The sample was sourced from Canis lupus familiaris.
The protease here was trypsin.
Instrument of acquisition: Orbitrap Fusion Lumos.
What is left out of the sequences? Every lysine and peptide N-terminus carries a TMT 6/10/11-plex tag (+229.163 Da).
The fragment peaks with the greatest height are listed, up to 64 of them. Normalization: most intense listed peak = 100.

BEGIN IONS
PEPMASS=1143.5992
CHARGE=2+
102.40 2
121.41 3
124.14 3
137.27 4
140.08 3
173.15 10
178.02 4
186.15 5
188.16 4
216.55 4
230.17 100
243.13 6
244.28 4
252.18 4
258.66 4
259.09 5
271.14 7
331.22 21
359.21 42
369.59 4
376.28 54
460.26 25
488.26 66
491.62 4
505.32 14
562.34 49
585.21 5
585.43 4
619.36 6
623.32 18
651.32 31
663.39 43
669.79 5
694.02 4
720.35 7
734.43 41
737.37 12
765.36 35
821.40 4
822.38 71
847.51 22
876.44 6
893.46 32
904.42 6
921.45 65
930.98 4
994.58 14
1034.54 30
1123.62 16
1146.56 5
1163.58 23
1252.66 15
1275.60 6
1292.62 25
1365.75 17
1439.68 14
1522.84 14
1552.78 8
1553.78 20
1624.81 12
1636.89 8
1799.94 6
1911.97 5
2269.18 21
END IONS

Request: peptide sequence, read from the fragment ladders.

At charge 2+, a precursor m/z of 1143.5992 gives a neutral mass of 2285.184 Da.

y series (read from the C-terminus; start 19.018, water plus a proton):
y1 376.28: +357.26 = K(+229.16)
y2 505.32: +129.04 = E
y3 562.34: +57.02 = G
y4 663.39: +101.05 = T
y5 734.43: +71.04 = A
y6 847.51: +113.08 = L/I
y7 994.58: +147.07 = F
y8 1123.62: +129.04 = E
y9 1252.66: +129.04 = E
y10 1365.75: +113.09 = L/I
Final y -> MH+: 920.44 = a stretch of undetermined residues

Here is the b series, read from the N-terminus and starting from a proton (1.007):
b1 359.21: +358.20 = E with the terminal +229.16
b2 488.26: +129.05 = E
b3 651.32: +163.06 = Y
b4 765.36: +114.04 = N
b5 822.38: +57.02 = G
b6 921.45: +99.07 = V
b7 1034.54: +113.09 = L/I
b8 1163.58: +129.04 = E
b9 1292.62: +129.04 = E
b10 1439.68: +147.06 = F
b11 1552.78: +113.10 = L/I

Result: EEYNGVIEEFLATGEK, 2285.183 Da (calculated). Telling L from I takes more than these masses.

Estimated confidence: high, 99%
Peak assignments: 230.17 tag ion | 243.13 int(IE) | 259.09 int(EE) | 271.14 int(NGV) | 331.22 a1+ | 359.21 b1+ | 376.28 y1+ | 460.26 a2+ | 488.26 b2+ | 505.32 y2+ | 562.34 y3+ | 623.32 a3+ | 651.32 b3+ | 663.39 y4+ | 734.43 y5+ | 737.37 a4+ | 765.36 b4+ | 822.38 b5+ | 847.51 y6+ | 893.46 a6+ | 904.42 b6-NH3+ | 921.45 b6+ | 994.58 y7+ | 1034.54 b7+ | 1123.62 y8+ | 1146.56 b8-NH3+ | 1163.58 b8+ | 1252.66 y9+ | 1275.60 b9-NH3+ | 1292.62 b9+ | 1365.75 y10+ | 1439.68 b10+ | 1552.78 b11+